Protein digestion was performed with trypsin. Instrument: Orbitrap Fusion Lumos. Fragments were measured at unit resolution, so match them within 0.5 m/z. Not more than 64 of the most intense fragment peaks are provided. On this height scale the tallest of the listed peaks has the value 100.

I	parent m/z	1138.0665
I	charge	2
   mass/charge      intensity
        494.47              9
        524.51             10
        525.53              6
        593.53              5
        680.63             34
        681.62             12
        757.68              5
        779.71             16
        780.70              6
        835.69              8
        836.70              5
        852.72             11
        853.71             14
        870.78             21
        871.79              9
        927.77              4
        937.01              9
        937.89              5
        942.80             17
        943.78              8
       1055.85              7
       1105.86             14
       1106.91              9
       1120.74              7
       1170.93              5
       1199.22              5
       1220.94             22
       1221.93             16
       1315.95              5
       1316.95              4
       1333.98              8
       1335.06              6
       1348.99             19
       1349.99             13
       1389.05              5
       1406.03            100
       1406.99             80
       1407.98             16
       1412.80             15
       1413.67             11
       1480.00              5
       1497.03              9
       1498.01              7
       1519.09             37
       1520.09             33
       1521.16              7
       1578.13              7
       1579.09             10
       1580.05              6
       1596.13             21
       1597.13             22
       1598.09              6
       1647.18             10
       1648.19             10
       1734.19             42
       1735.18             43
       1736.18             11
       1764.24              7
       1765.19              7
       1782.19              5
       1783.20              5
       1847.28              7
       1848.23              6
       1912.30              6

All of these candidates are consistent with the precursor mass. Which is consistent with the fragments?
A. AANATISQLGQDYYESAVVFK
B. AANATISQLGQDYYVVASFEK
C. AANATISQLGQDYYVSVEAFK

Which one? C, AANATISQLGQDYYVSVEAFK.

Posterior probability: 99%
Annotated peaks: y12 (1406.03); y12 iso1 (1406.99); y15 iso1 (1735.18); y15 (1734.19); y13 (1519.09); y6 (680.63); y13 iso1 (1520.09); b15 iso1 (1597.13); y10 (1220.94); b9 (870.78); b15 (1596.13); y11 (1348.99); y8 (942.80); y7 (779.71); y10 iso1 (1221.93); b9-17 (853.71); y9 (1105.86); y11 iso1 (1349.99); y6 iso1 (681.62); b9-18 (852.72); y14 (1647.18); b6-18 (524.51); y14 iso1 (1648.19); b15-17 (1579.09); b14 (1497.03); b9 iso1 (871.79); y4 (494.47); y9 iso1 (1106.91); y8 iso1 (943.78); b13 (1333.98); b15-18 (1578.13); b14 iso1 (1498.01); b11 (1055.85); b17-18 (1764.24); y16 (1847.28); b13 iso1 (1335.06); y7 iso1 (780.70); y16 iso1 (1848.23); b15-17 iso1 (1580.05); y12-17 (1389.05); b17 iso1 (1783.20); b12 (1170.93); y5 (593.53); b14-17 (1480.00); b13-18 (1315.95); b8 (757.68); b17 (1782.19); b10 (927.77)